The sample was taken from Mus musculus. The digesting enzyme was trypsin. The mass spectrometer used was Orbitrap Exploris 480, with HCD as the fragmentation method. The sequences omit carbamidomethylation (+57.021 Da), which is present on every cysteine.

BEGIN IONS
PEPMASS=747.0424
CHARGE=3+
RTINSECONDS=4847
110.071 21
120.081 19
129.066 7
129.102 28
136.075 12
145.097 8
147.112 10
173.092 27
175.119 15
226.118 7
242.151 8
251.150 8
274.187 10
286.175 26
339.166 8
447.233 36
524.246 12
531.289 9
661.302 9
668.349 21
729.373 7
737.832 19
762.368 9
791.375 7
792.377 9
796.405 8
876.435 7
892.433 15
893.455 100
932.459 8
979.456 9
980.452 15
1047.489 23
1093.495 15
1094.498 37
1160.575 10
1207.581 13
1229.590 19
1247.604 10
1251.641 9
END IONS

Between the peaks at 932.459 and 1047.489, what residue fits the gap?
gap=115.030; residue=aspartate (D); residue mass=115.027

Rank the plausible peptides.
(pyro)-QVQNAHTGLDLSVPQHQEVR
Confidence: 99%

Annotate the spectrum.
{"110.071": "imm. H", "175.119": "y1", "226.118": "internal PQ", "274.187": "y2", "339.166": "b3", "447.233": "y7^2", "524.246": "b5", "531.289": "y4", "661.302": "b6", "668.349": "y5", "796.405": "y6", "876.435": "y7-NH3", "893.455": "y7", "932.459": "b9", "1047.489": "b10", "1160.575": "b11", "1229.590": "b12-H2O", "1247.604": "b12"}

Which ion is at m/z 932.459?
mz=932.459; ion=b9; description=the first 9 residues (QVQNAHTGL), charge 1+

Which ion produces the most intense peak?
At m/z 893.455 the ion is y7, which denotes the last 7 residues (PQHQEVR), charge 1+.

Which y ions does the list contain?
y1, y2, y4, y5, y6 and y7.